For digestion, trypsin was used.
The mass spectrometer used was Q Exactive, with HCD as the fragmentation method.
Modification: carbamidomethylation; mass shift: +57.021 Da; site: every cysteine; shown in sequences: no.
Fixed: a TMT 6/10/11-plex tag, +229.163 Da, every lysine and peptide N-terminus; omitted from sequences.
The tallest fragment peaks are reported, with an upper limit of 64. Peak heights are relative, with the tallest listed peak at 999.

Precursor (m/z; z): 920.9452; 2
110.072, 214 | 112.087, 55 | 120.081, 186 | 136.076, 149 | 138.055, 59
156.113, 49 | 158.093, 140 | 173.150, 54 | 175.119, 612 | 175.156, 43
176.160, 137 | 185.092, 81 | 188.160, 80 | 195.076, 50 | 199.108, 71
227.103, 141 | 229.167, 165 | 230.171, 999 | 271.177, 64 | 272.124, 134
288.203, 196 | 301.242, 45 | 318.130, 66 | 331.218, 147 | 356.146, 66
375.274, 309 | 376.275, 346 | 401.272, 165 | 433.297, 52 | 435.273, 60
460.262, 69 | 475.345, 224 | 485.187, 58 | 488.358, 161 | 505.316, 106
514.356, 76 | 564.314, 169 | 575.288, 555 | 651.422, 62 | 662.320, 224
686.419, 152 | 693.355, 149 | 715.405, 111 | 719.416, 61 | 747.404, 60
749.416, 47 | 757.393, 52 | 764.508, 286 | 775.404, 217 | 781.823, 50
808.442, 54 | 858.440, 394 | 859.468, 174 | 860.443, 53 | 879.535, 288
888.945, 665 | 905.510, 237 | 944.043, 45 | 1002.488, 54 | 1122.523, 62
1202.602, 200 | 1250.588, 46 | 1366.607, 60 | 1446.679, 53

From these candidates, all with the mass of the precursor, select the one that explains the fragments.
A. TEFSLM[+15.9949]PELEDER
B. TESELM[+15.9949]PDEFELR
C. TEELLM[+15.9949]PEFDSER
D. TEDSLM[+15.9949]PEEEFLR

D fits best.

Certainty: 99%
Fragment assignments: 230.171 [whole tag]; 888.945 [prec-CH4SO^2]; 175.119 [y1]; 575.288 [b3]; 858.440 [b6-CH4SO]; 662.320 [b4]; 775.404 [b5]; 1202.602 [y10-CH4SO]; 288.203 [y2]; 120.081 [imm F]; 564.314 [y4]; 693.355 [y5]; 331.218 [b1]; 158.093 [y1-NH3]; 460.262 [b2]; 356.146 [internal PEE]; 271.177 [y2-NH3]; 435.273 [y3]; 747.404 [a5]; 485.187 [internal PEEE]; 112.087 [imm R-NH3]; 1002.488 [y8-CH4SO]; 1446.679 [y12-CH4SO]; 757.393 [b5-H2O]